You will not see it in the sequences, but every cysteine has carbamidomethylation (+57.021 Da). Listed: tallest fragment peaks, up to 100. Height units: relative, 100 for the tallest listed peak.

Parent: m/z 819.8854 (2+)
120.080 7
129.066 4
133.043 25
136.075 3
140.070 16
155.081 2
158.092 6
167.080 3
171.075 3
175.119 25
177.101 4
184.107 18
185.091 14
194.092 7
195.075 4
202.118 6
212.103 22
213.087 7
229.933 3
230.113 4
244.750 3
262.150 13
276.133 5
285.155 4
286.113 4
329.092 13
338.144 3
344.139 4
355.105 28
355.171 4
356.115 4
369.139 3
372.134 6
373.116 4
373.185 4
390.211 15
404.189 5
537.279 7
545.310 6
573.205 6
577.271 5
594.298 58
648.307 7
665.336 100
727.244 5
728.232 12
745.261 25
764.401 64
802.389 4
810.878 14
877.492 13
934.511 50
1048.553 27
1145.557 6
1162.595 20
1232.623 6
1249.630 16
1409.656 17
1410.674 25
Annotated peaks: 665.336 (y6), 764.401 (y7), 594.298 (y5), 934.511 (y9), 1048.553 (y10), 133.043 (immonium C(cam)), 175.119 (y1), 745.261 (b7-NH3), 212.103 (b2-H2O), 1162.595 (y11), 1409.656 (y13), 1249.630 (y12), 390.211 (y3), 810.878 (prec-H2O 2+), 262.150 (y2), 877.492 (y8), 537.279 (y4), 120.080 (immonium F), 648.307 (y6-NH3), 213.087 (b2-NH3), 1145.557 (y11-NH3), 372.134 (b3-H2O), 573.205 (b5-H2O), 158.092 (y1-NH3), 202.118 (a2), 276.133 (internal FQ), 577.271 (y5-NH3), 230.113 (b2), 286.113 (internal NNG), 373.185 (y3-NH3), 373.116 (b3-NH3), 129.066 (internal AG), 285.155 (internal NGL)
Possible identities:
1. QTCSNNGLVAGFQSR [confident, 99%]
Monoisotopic mass: 1637.7580 Da | Precursor error: -1.1 ppm | Precursor neutral mass: 1637.756 Da | Specificity: one end was not made by the enzyme

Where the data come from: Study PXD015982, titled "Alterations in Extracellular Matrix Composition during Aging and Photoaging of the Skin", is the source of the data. The sample originates from Homo sapiens. Cryo-milled skin was extracted step-wise into a cellular fraction (NaCl/CHAPS), a soluble ECM fraction (chaotrope) and an insoluble ECM fraction (CNBr digest). Each fraction was digested by FASP with trypsin and analysed by nanoLC C18 120-min gradient on an LTQ Orbitrap Velos with top-20 CID. The digesting enzyme was trypsin. Spectrometer: LTQ Orbitrap Velos.